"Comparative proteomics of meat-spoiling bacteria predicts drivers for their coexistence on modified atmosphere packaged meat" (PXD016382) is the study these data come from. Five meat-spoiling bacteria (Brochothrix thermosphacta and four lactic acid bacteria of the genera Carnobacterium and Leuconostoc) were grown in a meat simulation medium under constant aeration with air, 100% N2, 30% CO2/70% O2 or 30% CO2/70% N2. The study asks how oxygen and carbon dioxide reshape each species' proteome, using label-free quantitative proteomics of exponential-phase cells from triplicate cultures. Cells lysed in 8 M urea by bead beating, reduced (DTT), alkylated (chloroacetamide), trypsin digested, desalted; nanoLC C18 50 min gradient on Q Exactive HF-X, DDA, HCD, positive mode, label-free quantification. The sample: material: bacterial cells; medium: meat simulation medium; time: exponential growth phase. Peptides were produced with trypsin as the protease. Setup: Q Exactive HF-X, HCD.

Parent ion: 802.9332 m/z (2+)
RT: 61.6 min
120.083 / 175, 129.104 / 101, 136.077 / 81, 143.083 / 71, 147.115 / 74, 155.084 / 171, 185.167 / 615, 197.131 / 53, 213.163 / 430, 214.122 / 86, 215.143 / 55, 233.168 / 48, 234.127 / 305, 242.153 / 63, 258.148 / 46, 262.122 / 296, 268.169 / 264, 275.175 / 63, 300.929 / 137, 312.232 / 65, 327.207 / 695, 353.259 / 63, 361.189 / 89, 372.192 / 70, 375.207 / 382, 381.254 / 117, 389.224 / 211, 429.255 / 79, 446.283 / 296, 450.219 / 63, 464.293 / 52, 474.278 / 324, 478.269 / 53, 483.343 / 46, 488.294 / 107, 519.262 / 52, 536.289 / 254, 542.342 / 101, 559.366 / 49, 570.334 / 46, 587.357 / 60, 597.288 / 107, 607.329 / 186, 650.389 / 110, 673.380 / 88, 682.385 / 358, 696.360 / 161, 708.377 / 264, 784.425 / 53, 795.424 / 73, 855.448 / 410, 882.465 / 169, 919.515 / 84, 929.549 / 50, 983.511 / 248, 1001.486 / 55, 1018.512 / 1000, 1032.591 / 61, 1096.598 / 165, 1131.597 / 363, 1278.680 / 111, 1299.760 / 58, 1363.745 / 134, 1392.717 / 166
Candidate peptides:
* LVNFIYFTAFNQK - very likely
PTMs: none
Elemental formula: C79H113N17O19
Intensity explained: 66%
Precursor neutral mass: 1603.852 Da
Stretches of unproven order: L1-V2, F10-N11
Explained peaks:
120.083 / 175 immonium F, 129.104 / 101 y1-H2O, 136.077 / 81 immonium Y, 143.083 / 71 n/a, 147.115 / 74 y1, 155.084 / 171 n/a, 185.167 / 615 a2, 197.131 / 53 n/a, 213.163 / 430 b2, 214.122 / 86 internal VN, 215.143 / 55 n/a, 233.168 / 48 n/a, 234.127 / 305 internal NF-CO, 242.153 / 63 n/a, 258.148 / 46 y2-NH3, 262.122 / 296 internal NF, 268.169 / 264 n/a, 275.175 / 63 y2, 300.929 / 137 n/a, 312.232 / 65 n/a, 327.207 / 695 b3, 353.259 / 63 n/a, 361.189 / 89 internal VNF, 372.192 / 70 y3-NH3, 375.207 / 382 internal NFI, 381.254 / 117 n/a, 389.224 / 211 n/a, 429.255 / 79 n/a, 446.283 / 296 a4, 450.219 / 63 n/a, 464.293 / 52 n/a, 474.278 / 324 b4, 478.269 / 53 n/a, 483.343 / 46 n/a, 488.294 / 107 n/a, 519.262 / 52 y4-NH3, 536.289 / 254 y4, 542.342 / 101 n/a, 559.366 / 49 a5, 570.334 / 46 b5-NH3, 587.357 / 60 b5, 597.288 / 107 n/a, 607.329 / 186 y5, 650.389 / 110 n/a, 673.380 / 88 n/a, 682.385 / 358 n/a, 696.360 / 161 n/a, 708.377 / 264 y6, 784.425 / 53 n/a, 795.424 / 73 n/a, 855.448 / 410 y7, 882.465 / 169 n/a, 919.515 / 84 n/a, 929.549 / 50 n/a, 983.511 / 248 n/a, 1001.486 / 55 y8-NH3, 1018.512 / 1000 y8, 1032.591 / 61 n/a, 1096.598 / 165 n/a, 1131.597 / 363 y9, 1278.680 / 111 y10, 1299.760 / 58 n/a, 1363.745 / 134 n/a, 1392.717 / 166 y11